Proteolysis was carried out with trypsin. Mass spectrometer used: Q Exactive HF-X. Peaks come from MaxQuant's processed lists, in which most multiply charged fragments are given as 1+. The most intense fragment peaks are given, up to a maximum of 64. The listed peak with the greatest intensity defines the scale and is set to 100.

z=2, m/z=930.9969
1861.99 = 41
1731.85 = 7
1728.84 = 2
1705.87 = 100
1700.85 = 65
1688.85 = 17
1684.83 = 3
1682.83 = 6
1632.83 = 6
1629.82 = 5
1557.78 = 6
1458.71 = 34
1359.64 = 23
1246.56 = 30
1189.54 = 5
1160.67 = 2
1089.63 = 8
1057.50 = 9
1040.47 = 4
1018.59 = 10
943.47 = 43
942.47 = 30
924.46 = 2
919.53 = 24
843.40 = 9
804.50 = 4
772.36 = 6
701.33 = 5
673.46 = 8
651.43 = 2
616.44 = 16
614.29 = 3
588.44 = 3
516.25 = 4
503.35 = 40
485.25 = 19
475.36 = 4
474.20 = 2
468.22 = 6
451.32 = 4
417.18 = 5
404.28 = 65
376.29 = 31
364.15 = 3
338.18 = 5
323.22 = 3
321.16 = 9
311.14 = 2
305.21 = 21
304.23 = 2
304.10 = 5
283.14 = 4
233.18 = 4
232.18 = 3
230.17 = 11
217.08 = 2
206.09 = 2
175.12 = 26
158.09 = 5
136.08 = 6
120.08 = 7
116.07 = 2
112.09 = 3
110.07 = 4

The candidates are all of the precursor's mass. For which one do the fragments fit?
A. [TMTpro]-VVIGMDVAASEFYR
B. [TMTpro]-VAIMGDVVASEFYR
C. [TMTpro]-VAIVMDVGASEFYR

A, [TMTpro]-VVIGMDVAASEFYR.

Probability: 99%
Annotation: [(112.09, "immonium R-NH3"), (120.08, "immonium F"), (136.08, "immonium Y"), (158.09, "y1-NH3"), (175.12, "y1"), (217.08, "SE internal"), (283.14, "FY-CO internal"), (304.10, "GMD internal"), (305.21, "cleaved tag"), (311.14, "FY internal"), (321.16, "y2-NH3"), (338.18, "y2"), (364.15, "SEF internal"), (376.29, "a1"), (404.28, "b1"), (417.18, "IGMD internal"), (468.22, "y3-NH3"), (475.36, "a2"), (485.25, "y3"), (503.35, "b2"), (588.44, "a3"), (614.29, "y4"), (616.44, "b3"), (673.46, "b4"), (701.33, "y5"), (772.36, "y6"), (804.50, "b5"), (843.40, "y7"), (919.53, "b6"), (924.46, "y8-H2O"), (942.47, "y8"), (1018.59, "b7"), (1040.47, "y9-NH3"), (1057.50, "y9"), (1089.63, "b8"), (1160.67, "b9")]